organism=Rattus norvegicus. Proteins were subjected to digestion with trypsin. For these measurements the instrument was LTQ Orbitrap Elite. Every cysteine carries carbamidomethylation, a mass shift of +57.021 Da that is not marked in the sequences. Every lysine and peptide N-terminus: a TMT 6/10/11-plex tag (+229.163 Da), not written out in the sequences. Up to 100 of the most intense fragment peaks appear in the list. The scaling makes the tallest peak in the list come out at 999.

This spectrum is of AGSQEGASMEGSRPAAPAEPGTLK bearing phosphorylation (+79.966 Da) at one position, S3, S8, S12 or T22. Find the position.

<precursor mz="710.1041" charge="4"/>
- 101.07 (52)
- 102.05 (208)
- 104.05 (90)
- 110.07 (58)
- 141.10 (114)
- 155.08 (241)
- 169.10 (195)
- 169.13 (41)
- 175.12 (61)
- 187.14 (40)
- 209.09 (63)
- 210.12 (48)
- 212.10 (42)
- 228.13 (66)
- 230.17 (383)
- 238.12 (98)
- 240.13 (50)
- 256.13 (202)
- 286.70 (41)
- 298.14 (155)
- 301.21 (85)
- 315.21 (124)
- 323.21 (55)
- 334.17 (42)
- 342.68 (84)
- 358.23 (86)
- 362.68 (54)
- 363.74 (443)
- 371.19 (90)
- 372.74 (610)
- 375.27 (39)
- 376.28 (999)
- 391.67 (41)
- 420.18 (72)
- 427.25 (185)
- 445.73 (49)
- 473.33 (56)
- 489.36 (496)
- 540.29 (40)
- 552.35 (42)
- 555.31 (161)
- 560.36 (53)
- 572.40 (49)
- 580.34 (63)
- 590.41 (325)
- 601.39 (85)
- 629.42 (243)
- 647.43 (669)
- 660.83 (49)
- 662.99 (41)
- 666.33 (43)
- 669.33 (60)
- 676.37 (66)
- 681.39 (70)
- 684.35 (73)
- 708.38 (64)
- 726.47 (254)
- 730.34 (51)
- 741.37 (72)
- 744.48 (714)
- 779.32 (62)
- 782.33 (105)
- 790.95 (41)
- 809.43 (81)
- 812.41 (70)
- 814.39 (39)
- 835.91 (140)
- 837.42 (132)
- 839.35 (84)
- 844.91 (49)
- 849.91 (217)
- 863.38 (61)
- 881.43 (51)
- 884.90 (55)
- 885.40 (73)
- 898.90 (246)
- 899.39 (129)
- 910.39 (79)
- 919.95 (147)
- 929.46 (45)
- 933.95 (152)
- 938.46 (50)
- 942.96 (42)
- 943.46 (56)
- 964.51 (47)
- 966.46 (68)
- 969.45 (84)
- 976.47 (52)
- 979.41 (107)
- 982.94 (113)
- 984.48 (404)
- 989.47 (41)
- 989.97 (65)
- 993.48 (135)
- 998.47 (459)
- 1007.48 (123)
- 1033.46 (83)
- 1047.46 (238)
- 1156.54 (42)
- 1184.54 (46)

The peptide is AGS[+79.9663]QEGASMEGSRPAAPAEPGTLK, with the modification on S3. b(5) at 782.33, b(6) at 839.35 and b(7) at 910.39: consistent with S3, not with S8. With the modification on S3 there is a fit to b(5) at 782.33, b(6) at 839.35 and b(7) at 910.39; with it on S12 there is not. The modification must be on S3, not on T22, to fit y(5)(2+) at 372.74, y(4) at 647.43 and y(5) at 744.48.

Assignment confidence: 99%
Marked peaks: 376.28 [y(1)]; 744.48 [y(5)]; 647.43 [y(4)]; 372.74 [y(5)(2+)]; 489.36 [y(2)]; 998.47 [b(19)-H3PO4(2+)]; 363.74 [y(5)-H2O(2+)]; 230.17 [whole tag]; 590.41 [y(3)]; 726.47 [y(5)-H2O]; 898.90 [b(16)(2+)]; 629.42 [y(4)-H2O]; 155.08 [int. PG]; 1047.46 [b(19)(2+)]; 849.91 [b(16)-H3PO4(2+)]; 102.05 [imm. E]; 256.13 [int. PGT]; 169.10 [int. PA]; 427.25 [b(3)-H3PO4]; 555.31 [b(4)-H3PO4]; 298.14 [int. PAE]; 933.95 [b(18)-H3PO4(2+)]; 315.21 [y(4)-H2O(2+)]; 141.10 [int. PA-CO]; 982.94 [b(18)(2+)]; 979.41 [b(8)-H2O]; 782.33 [b(5)]; 238.12 [int. PGT-H2O]; 104.05 [imm. M]; 358.23 [b(2)]; 301.21 [b(1)]; 839.35 [b(6)]; 910.39 [b(7)]; 684.35 [b(5)-H3PO4]; 741.37 [b(6)-H3PO4]; 812.41 [b(7)-H3PO4]; 863.38 [b(15)(2+)]; 101.07 [imm. Q]; 730.34 [b(13)-H3PO4(2+)]; 240.13 [int. PAA]; 572.40 [y(3)-H2O]; 964.51 [y(17)(2+)]; 286.70 [y(3)-H2O(2+)]; 790.95 [y(14)(2+)]; 814.39 [b(15)-H3PO4(2+)]